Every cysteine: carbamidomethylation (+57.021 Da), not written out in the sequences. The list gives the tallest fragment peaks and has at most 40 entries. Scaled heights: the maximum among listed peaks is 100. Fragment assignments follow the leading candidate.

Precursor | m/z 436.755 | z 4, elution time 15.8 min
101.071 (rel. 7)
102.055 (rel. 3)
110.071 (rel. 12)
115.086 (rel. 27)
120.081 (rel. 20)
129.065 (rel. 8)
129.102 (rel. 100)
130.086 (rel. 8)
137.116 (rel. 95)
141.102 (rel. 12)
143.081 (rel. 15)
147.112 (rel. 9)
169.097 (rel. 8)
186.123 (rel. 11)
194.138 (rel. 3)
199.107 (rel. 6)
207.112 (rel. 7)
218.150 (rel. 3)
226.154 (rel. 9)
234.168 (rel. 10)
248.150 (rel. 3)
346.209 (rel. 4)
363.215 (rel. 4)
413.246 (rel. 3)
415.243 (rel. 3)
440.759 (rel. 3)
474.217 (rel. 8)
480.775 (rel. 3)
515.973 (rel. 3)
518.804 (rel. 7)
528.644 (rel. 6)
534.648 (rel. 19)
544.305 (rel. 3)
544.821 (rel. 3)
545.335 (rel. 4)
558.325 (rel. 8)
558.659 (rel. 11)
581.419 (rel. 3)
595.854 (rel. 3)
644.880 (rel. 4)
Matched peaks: 147.112: y(1); 218.150: y(2); 545.335: y(5); 480.775: y(9)++; 544.821: y(10)++; 644.880: y(12)++; 534.648: y(16)+++; 558.325: y(17)+++; 143.081: b(2); 129.102: y(1)-H2O; 130.086: y(1)-NH3; 115.086: a(2); 101.071: imm(Q); 558.659: y(17)+++ isotope
ID: AAGAGKVTKSAQ[+0.9840]KAQKAK
Confidence: very likely
Competing matches: AAGAGKVTKSAQKAQ[+0.9840]KAK (long shot)
Positional isomers that this scan does not fully resolve.
PTMs: deamidation on Q12
Bond coverage: 8 of 17
Residues the ladder does not order: G3-K6, V7-T8, S10-K13, A14-K16

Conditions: Taxon: Homo sapiens. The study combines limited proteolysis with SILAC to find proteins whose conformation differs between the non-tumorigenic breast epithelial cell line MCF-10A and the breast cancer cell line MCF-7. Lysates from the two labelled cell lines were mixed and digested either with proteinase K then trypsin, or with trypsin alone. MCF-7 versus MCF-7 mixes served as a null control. Sample details: material: cell lysate; method: SILAC, Q Exactive; silac pair: MCF-10A vs MCF-7. For digestion, trypsin was used. MS/MS fragmentation: HCD.